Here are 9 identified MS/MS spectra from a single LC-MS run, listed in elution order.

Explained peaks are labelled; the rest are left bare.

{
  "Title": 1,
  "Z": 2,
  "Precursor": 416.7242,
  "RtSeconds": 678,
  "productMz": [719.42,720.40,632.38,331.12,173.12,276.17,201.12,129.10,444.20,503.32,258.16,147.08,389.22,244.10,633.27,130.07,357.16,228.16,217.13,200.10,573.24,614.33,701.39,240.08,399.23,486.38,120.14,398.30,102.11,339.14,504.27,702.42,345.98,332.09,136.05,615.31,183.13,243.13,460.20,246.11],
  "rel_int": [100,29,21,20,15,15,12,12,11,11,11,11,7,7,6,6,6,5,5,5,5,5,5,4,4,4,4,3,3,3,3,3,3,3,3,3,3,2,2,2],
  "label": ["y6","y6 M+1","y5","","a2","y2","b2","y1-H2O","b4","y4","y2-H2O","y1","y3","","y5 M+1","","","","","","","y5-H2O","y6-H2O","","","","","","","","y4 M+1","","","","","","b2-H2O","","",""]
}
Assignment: ISENIEK
ID confidence: 0.99
Theoretical neutral mass: 831.4338 Da; Precursor mass error: +0.1 ppm; Bonds covered: 6 of 6; Taxon: Ruminiclostridium cellulolyticum; Measured neutral mass: 831.434 Da; Order taken from the database: none

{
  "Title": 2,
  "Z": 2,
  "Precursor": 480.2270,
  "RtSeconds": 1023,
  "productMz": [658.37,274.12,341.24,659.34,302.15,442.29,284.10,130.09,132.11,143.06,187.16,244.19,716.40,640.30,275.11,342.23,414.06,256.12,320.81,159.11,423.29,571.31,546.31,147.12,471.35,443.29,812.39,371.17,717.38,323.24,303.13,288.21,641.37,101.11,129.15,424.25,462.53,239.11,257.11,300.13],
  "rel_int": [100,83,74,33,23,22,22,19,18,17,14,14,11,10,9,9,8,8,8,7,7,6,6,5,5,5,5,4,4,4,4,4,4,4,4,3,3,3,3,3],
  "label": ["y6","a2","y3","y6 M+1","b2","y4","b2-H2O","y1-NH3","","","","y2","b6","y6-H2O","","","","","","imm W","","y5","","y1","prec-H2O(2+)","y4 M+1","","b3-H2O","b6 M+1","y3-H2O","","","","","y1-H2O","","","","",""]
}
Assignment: DWSETPPK
ID confidence: 0.99
Theoretical neutral mass: 958.4396 Da; Precursor mass error: -0.2 ppm; Bonds covered: 6 of 7; Taxon: Ruminiclostridium cellulolyticum; Measured neutral mass: 958.439 Da; Order taken from the database: D1-W2

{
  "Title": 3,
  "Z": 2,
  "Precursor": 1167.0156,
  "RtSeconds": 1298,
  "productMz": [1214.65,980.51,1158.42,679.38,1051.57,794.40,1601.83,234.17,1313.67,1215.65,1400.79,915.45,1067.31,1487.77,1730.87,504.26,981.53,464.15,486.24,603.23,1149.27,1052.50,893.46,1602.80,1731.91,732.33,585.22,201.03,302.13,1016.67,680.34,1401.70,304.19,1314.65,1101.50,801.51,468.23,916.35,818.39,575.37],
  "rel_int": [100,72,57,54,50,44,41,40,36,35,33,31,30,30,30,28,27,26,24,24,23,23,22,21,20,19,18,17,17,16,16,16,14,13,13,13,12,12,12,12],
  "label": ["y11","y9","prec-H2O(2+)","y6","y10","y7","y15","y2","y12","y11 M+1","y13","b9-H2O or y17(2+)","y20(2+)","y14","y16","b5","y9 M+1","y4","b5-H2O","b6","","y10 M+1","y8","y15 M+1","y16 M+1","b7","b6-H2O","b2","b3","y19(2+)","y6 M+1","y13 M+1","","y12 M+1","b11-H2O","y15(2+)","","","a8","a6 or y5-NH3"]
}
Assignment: AETSDVENSSVYASVDSKDDSK
ID confidence: 0.99
Theoretical neutral mass: 2332.0190 Da; Precursor mass error: -1.0 ppm; Bonds covered: 16 of 21; Taxon: Ruminiclostridium cellulolyticum; Measured neutral mass: 2332.017 Da; Order taken from the database: A1-E2, S4-D5, S17-K18, S21-K22

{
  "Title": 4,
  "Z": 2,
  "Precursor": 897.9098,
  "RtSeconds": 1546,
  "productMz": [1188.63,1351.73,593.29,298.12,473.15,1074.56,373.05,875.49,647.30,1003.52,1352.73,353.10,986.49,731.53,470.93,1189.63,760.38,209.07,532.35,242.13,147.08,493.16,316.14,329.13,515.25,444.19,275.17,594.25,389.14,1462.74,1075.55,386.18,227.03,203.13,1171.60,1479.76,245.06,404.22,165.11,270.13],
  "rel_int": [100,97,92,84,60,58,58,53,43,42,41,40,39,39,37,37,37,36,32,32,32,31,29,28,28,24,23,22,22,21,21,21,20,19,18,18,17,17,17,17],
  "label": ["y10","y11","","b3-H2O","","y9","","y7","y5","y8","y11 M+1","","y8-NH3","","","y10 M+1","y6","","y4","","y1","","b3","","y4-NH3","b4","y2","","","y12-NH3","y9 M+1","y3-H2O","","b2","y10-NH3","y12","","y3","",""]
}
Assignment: DSIQYNAQDLDQEQK
ID confidence: 0.99
Theoretical neutral mass: 1793.8068 Da; Precursor mass error: -1.0 ppm; Bonds covered: 13 of 14; Taxon: Ruminiclostridium cellulolyticum; Measured neutral mass: 1793.805 Da; Order taken from the database: D1-S2

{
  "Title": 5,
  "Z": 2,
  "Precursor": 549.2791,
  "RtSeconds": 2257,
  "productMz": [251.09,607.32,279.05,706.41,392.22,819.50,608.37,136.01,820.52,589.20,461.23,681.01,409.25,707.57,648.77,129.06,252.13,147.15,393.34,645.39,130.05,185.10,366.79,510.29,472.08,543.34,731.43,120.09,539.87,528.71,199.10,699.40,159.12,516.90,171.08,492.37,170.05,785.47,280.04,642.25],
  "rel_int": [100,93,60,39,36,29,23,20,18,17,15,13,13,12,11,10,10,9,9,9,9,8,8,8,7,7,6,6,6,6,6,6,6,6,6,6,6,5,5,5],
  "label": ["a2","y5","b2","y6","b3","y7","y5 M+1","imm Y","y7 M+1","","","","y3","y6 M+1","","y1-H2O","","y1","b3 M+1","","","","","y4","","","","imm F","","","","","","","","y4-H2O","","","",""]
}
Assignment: DYLVPTFDK
ID confidence: 0.99
Theoretical neutral mass: 1096.5441 Da; Precursor mass error: -0.4 ppm; Bonds covered: 6 of 8; Taxon: Ruminiclostridium cellulolyticum; Measured neutral mass: 1096.544 Da; Order taken from the database: D1-Y2, F7-D8

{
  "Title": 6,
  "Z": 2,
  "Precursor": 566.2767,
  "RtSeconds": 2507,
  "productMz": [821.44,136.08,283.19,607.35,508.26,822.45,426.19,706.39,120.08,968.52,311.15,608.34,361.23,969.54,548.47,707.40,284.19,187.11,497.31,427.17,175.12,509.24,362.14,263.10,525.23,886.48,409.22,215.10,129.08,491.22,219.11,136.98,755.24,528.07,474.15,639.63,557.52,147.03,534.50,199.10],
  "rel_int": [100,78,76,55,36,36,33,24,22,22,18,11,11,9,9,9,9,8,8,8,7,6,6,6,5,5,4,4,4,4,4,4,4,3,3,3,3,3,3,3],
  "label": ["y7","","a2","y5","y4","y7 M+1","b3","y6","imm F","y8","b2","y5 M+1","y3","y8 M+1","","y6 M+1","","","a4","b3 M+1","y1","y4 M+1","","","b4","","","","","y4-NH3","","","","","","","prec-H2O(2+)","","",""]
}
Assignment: YFDVVFGER
ID confidence: 0.99
Theoretical neutral mass: 1130.5397 Da; Precursor mass error: -0.7 ppm; Bonds covered: 7 of 8; Taxon: Ruminiclostridium cellulolyticum; Measured neutral mass: 1130.539 Da; Order taken from the database: G7-E8

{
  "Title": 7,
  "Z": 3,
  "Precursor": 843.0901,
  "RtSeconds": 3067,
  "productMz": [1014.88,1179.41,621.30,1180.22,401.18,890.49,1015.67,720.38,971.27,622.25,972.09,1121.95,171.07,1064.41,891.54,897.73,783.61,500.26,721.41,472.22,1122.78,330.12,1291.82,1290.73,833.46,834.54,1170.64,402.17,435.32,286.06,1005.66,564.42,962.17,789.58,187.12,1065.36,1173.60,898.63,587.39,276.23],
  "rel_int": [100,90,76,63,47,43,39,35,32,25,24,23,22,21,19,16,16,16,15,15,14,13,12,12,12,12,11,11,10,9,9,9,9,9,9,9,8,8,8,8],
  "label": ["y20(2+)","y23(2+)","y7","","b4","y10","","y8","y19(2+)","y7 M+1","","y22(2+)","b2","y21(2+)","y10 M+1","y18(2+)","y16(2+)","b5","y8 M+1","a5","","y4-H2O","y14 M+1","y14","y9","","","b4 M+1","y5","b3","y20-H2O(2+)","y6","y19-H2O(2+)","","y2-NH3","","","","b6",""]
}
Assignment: AVDDVSFDIFKGETLGLVGESGSGK
ID confidence: 0.99
Theoretical neutral mass: 2526.2490 Da; Precursor mass error: -0.2 ppm; Bonds covered: 14 of 24; Taxon: Ruminiclostridium cellulolyticum; Measured neutral mass: 2526.248 Da; Order taken from the database: A1-V2, D8-I9, F10-K11, G12-L15, S21-K25

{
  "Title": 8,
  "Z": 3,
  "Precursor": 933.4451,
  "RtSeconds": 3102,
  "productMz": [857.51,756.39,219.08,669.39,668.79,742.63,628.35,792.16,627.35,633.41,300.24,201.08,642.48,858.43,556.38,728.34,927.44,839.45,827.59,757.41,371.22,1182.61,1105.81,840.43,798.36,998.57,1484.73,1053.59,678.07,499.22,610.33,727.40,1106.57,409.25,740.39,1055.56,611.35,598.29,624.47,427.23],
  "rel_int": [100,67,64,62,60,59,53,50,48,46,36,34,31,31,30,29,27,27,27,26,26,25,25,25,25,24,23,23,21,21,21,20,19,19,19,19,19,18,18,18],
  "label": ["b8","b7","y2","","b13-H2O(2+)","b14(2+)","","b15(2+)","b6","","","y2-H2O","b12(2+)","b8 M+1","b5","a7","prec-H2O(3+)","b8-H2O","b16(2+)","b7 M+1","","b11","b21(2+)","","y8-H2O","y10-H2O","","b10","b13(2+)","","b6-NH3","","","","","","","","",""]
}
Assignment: QGEQLAETPVETAEVAEEAQVAVEAAE
ID confidence: 0.90
Theoretical neutral mass: 2797.3141 Da; Precursor mass error: -0.2 ppm; Bonds covered: 13 of 26; Taxon: Ruminiclostridium cellulolyticum; Measured neutral mass: 2797.313 Da; Order taken from the database: Q1-L5, P9-V10, E17-V21, A22-A25, A26-E27

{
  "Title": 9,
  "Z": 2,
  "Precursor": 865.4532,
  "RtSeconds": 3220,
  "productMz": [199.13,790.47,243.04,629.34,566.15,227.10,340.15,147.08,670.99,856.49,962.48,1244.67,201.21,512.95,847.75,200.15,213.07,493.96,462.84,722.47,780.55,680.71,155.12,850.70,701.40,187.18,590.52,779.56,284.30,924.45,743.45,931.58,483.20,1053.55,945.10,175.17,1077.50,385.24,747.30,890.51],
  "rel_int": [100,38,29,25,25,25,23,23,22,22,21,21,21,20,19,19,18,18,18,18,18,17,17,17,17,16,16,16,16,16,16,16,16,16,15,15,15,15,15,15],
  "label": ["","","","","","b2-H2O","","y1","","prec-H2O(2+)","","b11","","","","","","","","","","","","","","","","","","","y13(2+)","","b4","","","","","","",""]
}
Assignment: DEHTDSLFDAILLLK
ID confidence: 0.90
Theoretical neutral mass: 1728.8934 Da; Precursor mass error: -0.9 ppm; Bonds covered: 4 of 14; Taxon: Ruminiclostridium cellulolyticum; Measured neutral mass: 1728.892 Da; Order taken from the database: D1-E2, H3-T4, D5-I11

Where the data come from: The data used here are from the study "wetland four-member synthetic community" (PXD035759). Sample conditions: organism: Ruminiclostridium cellulolyticum + Desulfovibrio vulgaris + Methanospirillum hungatei + Methanosaeta concilii; strain: H10 + Hildenborough + JF-1 + GP6; material: cells (quad-culture cell pellet); medium: modified VM medium with 10 g/L cellulose. The sample was digested using trypsin. Mass spectrometer LTQ Orbitrap Elite, fragmentation HCD. MS2 resolution: low (0.5 m/z tolerance).